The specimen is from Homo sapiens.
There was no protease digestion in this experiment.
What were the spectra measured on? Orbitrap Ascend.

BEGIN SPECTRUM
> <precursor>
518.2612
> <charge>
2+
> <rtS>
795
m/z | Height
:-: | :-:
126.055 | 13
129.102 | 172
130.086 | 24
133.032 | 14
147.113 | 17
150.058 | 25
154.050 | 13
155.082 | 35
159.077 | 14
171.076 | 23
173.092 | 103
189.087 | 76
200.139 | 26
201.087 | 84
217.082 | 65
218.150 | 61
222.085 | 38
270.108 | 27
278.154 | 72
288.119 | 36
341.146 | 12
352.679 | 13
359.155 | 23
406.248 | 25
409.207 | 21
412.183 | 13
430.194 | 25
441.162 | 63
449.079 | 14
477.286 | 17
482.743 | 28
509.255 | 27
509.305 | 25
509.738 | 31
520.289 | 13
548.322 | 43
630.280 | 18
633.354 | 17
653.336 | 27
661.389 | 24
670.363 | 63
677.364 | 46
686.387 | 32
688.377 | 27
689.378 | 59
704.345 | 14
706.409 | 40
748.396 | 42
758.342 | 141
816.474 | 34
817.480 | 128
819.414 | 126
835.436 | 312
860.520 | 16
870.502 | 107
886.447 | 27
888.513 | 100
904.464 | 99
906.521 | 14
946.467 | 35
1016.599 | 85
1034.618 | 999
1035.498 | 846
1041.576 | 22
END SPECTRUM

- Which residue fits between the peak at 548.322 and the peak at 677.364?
  The interval measures 129.042 and matches glutamate (E), residue mass 129.043.

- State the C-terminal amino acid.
  The residue is methionine (M).

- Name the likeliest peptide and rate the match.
  AESAEAAKKM
ID confidence: firm
Other possibilities: none

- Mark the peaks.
  150.06 y1
278.15 y2
406.25 y3
477.29 y4
548.32 y5
677.36 y6
748.40 y7
835.44 y8
482.74 y9++
201.09 b2
288.12 b3
359.16 b4
630.28 b7
946.47 y9-H2O
270.11 b3-H2O
341.15 b4-H2O
173.09 a2
509.26 p-H2O++

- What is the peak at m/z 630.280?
  Peak at m/z 630.280, assigned b7: the first 7 residues (AESAEAA), charge 1+.

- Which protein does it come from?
  Guanylate-binding protein 2 (GBP2, P32456), residues 494 to 503.

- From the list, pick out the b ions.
  b2, b3, b4 and b7.